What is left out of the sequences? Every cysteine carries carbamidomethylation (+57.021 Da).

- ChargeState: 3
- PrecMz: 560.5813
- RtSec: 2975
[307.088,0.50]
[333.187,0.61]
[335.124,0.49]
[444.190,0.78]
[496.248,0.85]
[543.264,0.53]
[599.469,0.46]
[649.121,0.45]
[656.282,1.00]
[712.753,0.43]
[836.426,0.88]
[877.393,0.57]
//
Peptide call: VQHYGYEFCYGTR
Assignment confidence: 90%
Modifications: only the fixed ones | Calculated monoisotopic mass: 1678.7198 Da | Error: +1.3 ppm | Cleavages seen: 4 of 12 | Residues whose order the peaks leave open: V1-E7, G11-R13
Annotated peaks:
333.19 → y3
496.25 → y4
656.28 → y5
877.39 → b7

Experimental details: The biological source of the sample is Arabidopsis thaliana. Digestion was done with trypsin.